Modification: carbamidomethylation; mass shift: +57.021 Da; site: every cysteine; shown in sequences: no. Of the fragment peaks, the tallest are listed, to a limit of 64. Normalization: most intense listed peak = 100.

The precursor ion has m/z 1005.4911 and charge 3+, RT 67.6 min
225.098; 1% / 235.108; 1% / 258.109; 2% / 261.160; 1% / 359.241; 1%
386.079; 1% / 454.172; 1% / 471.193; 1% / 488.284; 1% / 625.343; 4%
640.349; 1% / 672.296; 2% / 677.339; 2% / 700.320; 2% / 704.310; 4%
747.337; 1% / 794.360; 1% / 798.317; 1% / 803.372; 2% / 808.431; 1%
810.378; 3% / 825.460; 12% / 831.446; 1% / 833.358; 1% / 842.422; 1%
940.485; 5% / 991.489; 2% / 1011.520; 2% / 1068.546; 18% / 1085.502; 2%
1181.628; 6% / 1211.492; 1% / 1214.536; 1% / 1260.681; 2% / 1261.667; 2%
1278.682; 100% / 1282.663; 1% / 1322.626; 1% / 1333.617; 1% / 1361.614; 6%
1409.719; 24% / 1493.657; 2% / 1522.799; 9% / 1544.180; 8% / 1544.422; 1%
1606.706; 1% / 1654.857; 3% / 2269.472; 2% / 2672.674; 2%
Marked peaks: {"y3": 359.241, "y4": 488.284, "y5": 625.343, "y7": 825.460, "y8": 940.485, "y9": 1011.520, "y10": 1068.546, "y11": 1181.628, "y12": 1278.682, "y13": 1409.719, "y14": 1522.799, "b2": 225.098, "b4": 454.172, "b7": 810.378, "b9": 1085.502, "b10": 1214.536, "b11": 1361.614, "b13++": 803.372, "y7-NH3": 808.431, "y12-H2O": 1260.681, "y12-NH3": 1261.667, "b6-H2O": 677.339, "b13-H2O++": 794.360, "a11": 1333.617, "internal QE": 258.109}
Likeliest peptide: HSDNKIDFQEFMIMPLGADSIHEAIR
ID confidence: almost certain
Modified residues: none
Bonds covered: 17 of 25
From protein: Enolase (eno, A0AAE6M6D2)
Residues: 155-180
Observed mass: 3013.451 Da
Residues the ladder does not order: H1-S2, D3-N4, K5-D7, F8-Q9, S20-I21, A24-R26

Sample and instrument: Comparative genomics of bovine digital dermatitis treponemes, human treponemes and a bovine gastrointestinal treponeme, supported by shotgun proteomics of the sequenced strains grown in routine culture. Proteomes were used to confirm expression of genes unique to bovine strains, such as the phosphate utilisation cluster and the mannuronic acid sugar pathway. The sample: organism: Treponema phagedenis; material: cell pellet. The sample was digested using trypsin. Spectrometer: Q Exactive.